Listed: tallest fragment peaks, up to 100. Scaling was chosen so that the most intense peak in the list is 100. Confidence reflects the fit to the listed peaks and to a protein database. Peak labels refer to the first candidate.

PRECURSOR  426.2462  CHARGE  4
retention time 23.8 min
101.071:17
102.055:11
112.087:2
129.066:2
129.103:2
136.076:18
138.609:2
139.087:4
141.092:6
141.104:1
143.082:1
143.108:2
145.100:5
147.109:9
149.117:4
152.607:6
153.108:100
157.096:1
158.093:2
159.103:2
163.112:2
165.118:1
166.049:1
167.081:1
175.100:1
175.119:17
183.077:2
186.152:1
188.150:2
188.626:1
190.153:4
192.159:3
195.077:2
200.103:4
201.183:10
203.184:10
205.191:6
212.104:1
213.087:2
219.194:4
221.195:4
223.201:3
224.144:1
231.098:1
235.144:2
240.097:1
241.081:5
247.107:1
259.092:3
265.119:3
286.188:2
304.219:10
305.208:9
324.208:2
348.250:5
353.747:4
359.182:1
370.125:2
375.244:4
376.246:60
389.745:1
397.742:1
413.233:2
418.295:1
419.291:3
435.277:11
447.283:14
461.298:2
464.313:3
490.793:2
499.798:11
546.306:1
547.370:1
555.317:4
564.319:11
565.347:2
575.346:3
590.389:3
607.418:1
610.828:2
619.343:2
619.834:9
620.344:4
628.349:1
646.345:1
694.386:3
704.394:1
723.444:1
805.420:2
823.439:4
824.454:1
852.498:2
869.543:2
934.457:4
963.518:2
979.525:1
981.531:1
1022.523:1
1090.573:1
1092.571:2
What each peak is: 175.119 [y1]; 607.418 [y2]; 304.219 [y2++]; 353.747 [y3++]; 869.543 [y4]; 435.277 [y4++]; 499.798 [y5++]; 564.319 [y6++]; 628.349 [y7++]; 376.246 [b1]; 447.283 [b2]; 575.346 [b3]; 704.394 [b4]; 158.093 [y1-NH3]; 590.389 [y2-NH3]; 490.793 [y5-H2O++]; 555.317 [y6-H2O++]; 619.343 [y7-H2O++]; 619.834 [y7-NH3++]; 348.250 [a1]; 419.291 [a2]; 101.071 [immonium Q]; 102.055 [immonium E]; 112.087 [immonium R-NH3]; 136.076 [immonium Y]
Call: (+304.21)-AAQEEYVK(+304.21)R
Reliability: 0.99
Runners-up: none close
Modifications: an iTRAQ 8-plex tag on the N-terminus and an iTRAQ 8-plex tag on K8 | Molecular formula: C61[13C]14H124N20[15N]2O22 | Calculated mass: 1700.9671 Da | Error: -6.7 ppm | From protein: Fructose-bisphosphate aldolase (ALDOA, A0A8C2S6R2) | Location: 404-412 | Species: Capra hircus | Precursor neutral mass: 1700.956 Da | Order not shown by the fragments: none

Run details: The biological source of the sample is Capra hircus. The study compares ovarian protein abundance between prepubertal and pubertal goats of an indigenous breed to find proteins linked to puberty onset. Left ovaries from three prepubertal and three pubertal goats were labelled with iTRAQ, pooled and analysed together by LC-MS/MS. Recorded for this sample: strain: Anhui white goat; material: ovary; itraq mix: prepubertal and pubertal ovaries. The enzyme used for digestion was trypsin. Acquisition instrument: Q Exactive HF.